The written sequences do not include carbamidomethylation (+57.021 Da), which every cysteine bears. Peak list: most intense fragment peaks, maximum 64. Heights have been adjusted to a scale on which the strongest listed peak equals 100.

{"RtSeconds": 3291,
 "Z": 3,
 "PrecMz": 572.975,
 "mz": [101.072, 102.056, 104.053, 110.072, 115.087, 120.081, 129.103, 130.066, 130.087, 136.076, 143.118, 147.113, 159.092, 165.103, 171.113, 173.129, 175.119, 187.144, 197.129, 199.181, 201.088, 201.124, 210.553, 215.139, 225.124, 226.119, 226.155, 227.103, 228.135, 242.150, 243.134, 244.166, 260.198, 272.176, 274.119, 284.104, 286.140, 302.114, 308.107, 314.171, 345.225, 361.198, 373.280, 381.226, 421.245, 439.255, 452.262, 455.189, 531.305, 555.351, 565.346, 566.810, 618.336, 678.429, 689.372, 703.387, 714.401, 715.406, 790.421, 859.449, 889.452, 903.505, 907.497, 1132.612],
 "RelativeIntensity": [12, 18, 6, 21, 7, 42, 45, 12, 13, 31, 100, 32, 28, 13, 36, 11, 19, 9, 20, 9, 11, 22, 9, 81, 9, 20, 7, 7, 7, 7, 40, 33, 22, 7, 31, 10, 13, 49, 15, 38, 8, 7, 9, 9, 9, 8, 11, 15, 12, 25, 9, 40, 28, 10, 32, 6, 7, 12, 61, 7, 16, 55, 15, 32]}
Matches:
1) AVDWLPQNDLLAHPK (very strong, 99%)
Modifications: none | Elemental formula: C79H121N21O22 | Intensity explained: 35% | Bond coverage: 10 of 14 | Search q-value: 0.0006 | Measured neutral mass: 1715.903 Da | Order not shown by the fragments: A1-V2, W4-L5, P6-Q7, N8-D9
Identified fragments: 101.07 -> imm(Q), 110.07 -> imm(H), 129.10 -> y1-18, 130.09 -> y1-17, 143.12 -> a2, 147.11 -> y1, 159.09 -> imm(W), 171.11 -> b2, 226.16 -> y2-18, 244.17 -> y2, 286.14 -> b3, 381.23 -> y3, 452.26 -> y4, 455.19 -> internal PQND, 565.35 -> y5, 566.81 -> y10^2+, 678.43 -> y6, 907.50 -> y8, 1132.61 -> y10

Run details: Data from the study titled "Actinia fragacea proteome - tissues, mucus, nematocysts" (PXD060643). Material from Actinia fragacea was analysed. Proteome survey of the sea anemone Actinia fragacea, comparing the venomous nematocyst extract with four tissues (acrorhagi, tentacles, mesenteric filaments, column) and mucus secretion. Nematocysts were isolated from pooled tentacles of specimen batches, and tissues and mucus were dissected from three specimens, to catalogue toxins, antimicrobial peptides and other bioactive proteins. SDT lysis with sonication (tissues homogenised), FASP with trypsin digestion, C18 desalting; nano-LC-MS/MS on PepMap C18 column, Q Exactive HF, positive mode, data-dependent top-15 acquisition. Conditions of this sample: extract: SDT buffer protein extract, trypsin digest. Protease for the digest: trypsin. The fragmentation method was HCD, and the measurements were made on Q Exactive HF.